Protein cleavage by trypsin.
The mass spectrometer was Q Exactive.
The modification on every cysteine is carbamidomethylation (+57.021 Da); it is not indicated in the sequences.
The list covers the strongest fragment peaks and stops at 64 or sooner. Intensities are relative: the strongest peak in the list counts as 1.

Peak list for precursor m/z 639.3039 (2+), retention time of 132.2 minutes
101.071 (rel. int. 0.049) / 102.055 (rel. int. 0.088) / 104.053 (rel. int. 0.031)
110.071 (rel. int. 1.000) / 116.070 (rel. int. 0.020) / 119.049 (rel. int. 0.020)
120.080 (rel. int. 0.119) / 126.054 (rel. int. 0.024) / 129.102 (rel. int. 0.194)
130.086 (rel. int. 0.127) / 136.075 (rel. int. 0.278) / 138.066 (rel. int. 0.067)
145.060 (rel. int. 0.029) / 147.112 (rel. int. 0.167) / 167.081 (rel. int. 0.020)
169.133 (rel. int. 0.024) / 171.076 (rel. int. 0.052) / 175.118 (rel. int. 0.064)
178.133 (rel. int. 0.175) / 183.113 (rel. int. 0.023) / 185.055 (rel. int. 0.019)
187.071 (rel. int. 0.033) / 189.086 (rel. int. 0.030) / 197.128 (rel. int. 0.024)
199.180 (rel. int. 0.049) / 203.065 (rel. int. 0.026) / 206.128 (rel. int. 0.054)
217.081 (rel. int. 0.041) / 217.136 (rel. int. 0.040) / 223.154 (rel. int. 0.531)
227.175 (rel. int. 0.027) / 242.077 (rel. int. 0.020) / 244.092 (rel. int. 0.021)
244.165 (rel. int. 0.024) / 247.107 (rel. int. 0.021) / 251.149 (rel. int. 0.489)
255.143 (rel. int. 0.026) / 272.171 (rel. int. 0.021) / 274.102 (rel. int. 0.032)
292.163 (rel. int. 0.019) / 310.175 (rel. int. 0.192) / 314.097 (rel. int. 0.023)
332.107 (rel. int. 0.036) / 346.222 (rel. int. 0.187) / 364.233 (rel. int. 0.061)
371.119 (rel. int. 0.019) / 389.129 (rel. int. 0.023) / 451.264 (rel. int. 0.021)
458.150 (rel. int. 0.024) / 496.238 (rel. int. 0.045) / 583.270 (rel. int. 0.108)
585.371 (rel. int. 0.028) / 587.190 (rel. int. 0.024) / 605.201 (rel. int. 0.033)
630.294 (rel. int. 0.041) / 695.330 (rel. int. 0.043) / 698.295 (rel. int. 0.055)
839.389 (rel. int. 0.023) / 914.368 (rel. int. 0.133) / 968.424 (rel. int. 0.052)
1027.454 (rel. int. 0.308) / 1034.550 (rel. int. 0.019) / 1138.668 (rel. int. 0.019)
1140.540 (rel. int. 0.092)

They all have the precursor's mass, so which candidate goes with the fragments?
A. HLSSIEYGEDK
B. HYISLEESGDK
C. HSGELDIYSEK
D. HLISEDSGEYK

Answer: D
Looking at matched b and y ions, we get 4 for A, 2 for B, 2 for C and 14 for D.

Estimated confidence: secure
Ions assigned: E immonium = 102.055, H immonium = 110.071, y1-H2O = 129.102, y1-NH3 = 130.086, Y immonium = 136.075, SG internal = 145.060, y1 = 147.112, DS-H2O internal = 185.055, GE internal = 187.071, SE-CO internal = 189.086, LI-CO internal = 199.180, DS internal = 203.065, SE internal = 217.081, a2 = 223.154, LI internal = 227.175, b2 = 251.149, SGE internal = 274.102, y2-H2O = 292.163, y2 = 310.175, SED-H2O internal = 314.097, SED internal = 332.107, b3-H2O = 346.222, b3 = 364.233, EDSG internal = 389.129, b4 = 451.264, y4 = 496.238, y5 = 583.270, precursor-H2O^2 = 630.294, b6 = 695.330, y6 = 698.295, b8 = 839.389, y8 = 914.368, b9 = 968.424, y9 = 1027.454, y10 = 1140.540